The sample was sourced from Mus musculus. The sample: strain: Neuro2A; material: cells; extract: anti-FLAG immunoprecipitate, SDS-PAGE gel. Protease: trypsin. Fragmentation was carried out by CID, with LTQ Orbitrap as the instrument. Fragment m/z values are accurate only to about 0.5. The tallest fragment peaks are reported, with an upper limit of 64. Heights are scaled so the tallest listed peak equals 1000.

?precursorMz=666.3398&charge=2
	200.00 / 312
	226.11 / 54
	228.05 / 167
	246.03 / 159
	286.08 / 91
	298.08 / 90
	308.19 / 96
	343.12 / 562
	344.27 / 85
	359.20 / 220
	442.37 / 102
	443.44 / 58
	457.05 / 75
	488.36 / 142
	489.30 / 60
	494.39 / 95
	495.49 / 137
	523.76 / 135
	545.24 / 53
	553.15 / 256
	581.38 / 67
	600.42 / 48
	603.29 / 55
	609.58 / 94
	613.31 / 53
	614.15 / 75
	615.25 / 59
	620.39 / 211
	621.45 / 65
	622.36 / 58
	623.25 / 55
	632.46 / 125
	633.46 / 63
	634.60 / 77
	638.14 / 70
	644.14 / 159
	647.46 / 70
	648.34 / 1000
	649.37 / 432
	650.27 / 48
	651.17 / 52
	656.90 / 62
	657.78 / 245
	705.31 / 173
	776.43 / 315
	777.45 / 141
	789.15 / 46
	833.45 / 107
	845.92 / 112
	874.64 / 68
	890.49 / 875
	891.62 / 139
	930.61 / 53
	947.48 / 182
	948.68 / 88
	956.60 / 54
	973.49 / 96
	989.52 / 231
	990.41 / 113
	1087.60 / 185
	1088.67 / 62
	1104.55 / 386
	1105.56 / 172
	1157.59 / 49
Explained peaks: a2 = 200.00, b2 = 228.05, y2 = 246.03, b3 = 343.12, y3 = 359.20, b4 = 442.37, y4 = 488.36, y4 isotope = 489.30, y8++ = 495.49, y10++ = 609.58, y5 = 648.34, y5 isotope = 649.37, y6 = 776.43, y6 isotope = 777.45, y7 = 890.49, y7 isotope = 891.62, b8 = 973.49, y8 = 989.52, y8 isotope = 990.41, y9-NH3 = 1087.60, y9-NH3 isotope = 1088.67, y9 = 1104.55, y9 isotope = 1105.56, b10 = 1157.59
Possible peptides:
1. [+57.0215]-GLDVNKC[+57.0215]EIAR (leaning)
Precursor neutral mass: 1330.665 Da